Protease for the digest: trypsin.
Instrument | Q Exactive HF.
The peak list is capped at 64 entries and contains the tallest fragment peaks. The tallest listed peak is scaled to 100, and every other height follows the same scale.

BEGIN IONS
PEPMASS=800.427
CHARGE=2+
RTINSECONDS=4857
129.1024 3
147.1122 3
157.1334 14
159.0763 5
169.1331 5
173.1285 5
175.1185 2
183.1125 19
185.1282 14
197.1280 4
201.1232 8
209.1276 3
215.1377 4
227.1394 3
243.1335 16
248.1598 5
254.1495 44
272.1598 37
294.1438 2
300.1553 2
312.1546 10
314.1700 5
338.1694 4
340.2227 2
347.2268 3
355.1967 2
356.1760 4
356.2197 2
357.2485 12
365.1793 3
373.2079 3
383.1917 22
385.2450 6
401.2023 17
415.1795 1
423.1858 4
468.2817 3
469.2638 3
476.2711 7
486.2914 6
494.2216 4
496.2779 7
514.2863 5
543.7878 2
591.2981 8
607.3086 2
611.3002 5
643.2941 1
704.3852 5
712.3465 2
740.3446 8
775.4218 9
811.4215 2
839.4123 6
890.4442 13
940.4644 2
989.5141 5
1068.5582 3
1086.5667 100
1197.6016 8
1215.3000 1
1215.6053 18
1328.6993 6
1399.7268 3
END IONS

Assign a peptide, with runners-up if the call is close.
#1 LSALEPVDAIDEVTK, probability 99%

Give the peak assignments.
* 129.1024 = y1-H2O
* 147.1122 = y1
* 157.1334 = int AL-CO
* 159.0763 = int SA
* 169.1331 = int PV-CO
* 173.1285 = a2
* 183.1125 = b2-H2O
* 185.1282 = int AL
* 197.1280 = int PV
* 201.1232 = b2
* 215.1377 = int LE-CO
* 243.1335 = int LE
* 248.1598 = y2
* 254.1495 = b3-H2O
* 272.1598 = b3
* 300.1553 = int DAI
* 312.1546 = int PVD
* 314.1700 = int ALE
* 347.2268 = y3
* 357.2485 = a4
* 383.1917 = int PVDA
* 385.2450 = b4
* 401.2023 = int SALE
* 415.1795 = int DAID
* 476.2711 = y4
* 486.2914 = a5
* 496.2779 = b5-H2O
* 514.2863 = b5
* 543.7878 = y10^2
* 591.2981 = y5
* 611.3002 = int PVDAID
* 704.3852 = y6
* 775.4218 = y7
* 890.4442 = y8
* 989.5141 = y9
* 1068.5582 = y10-H2O
* 1086.5667 = y10
* 1197.6016 = y11-H2O
* 1215.6053 = y11
* 1328.6993 = y12
* 1399.7268 = y13

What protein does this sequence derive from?
DUF885 domain-containing protein (MLI01_18650, A0A4Y4B987, Microbacterium maritypicum), residues 64 to 78 (not unique: other genes encoding it, 1).

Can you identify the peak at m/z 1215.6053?
m/z 1215.6053 is assigned as y11, that is, the last 11 residues (EPVDAIDEVTK), charge 1+.

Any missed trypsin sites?
The peptide contains none.

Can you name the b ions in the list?
b2, b3, b4 and b5.